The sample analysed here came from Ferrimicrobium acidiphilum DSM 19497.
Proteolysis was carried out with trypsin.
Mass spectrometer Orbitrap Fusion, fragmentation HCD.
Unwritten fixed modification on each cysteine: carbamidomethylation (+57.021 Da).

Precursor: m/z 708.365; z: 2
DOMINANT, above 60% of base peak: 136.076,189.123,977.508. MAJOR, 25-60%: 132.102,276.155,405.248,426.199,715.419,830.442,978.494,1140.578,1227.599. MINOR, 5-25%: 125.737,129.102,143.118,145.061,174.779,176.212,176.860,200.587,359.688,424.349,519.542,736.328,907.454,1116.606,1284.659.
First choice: KLYPNVDFYSGL
Probability correct: 0.99
Modified residues: none
Backbone bonds with an ion: 7 of 11
Protein match: Citrate synthase (aarA, A0A0D8FWD8)
Residues: 352-363
Precursor neutral mass: 1414.715 Da
Peptide ends: one end was not made by the enzyme
Stretches of unproven order: K1-Y3, P4-V6
Fragment ions:
  136.08 Y immonium
  977.51 b8+
  189.12 y2+
  1140.58 b9+
  830.44 b7+
  1227.60 b10+
  132.10 y1+
  405.25 b3+
  276.16 y3+
  426.20 int(PNVD)
  715.42 b6+
  736.33 int(PNVDFY)
  145.06 int(SG)